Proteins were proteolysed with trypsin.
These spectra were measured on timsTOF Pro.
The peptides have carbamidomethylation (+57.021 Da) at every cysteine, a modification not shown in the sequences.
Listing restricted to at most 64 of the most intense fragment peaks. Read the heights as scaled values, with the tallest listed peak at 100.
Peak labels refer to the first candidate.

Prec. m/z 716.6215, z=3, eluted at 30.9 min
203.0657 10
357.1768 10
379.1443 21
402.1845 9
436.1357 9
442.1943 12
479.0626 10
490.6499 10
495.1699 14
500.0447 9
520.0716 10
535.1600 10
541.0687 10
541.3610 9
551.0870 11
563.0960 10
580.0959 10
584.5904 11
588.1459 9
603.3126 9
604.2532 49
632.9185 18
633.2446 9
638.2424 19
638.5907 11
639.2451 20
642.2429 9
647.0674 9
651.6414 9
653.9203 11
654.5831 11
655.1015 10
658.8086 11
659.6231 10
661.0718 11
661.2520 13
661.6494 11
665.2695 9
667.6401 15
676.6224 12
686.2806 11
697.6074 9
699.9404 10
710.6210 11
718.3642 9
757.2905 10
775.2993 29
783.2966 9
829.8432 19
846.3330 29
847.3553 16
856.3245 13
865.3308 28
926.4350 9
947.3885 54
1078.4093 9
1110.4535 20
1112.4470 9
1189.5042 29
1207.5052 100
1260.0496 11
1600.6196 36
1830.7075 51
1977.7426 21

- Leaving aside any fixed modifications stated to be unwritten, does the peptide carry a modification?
  Yes. Modification entry: oxidation on M3.

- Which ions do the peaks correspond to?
  1207.51 y10, 947.39 y8, 1830.71 y15, 604.25 y10 2+, 1600.62 y13, 775.30 y6, 846.33 y7, 1189.50 y10-H2O, 865.33 y14 2+, 1977.74 y16, 379.14 y6-H2O 2+, 1110.45 y9, 638.24 y5, 856.32 y14-H2O 2+, 710.62 prec-H2O 3+, 757.29 y6-H2O

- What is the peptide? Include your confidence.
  {"GIM(ox)TEDDYPYTAHDDTCK": "99%"}

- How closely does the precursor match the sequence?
  Expected m/z 716.6226; deviation -1.5 ppm.

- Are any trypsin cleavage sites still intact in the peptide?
  Missed sites: 0.

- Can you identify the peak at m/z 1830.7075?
  m/z 1830.7075: y15, the last 15 residues (TEDDYPYTAHDDTCK), charge 1+.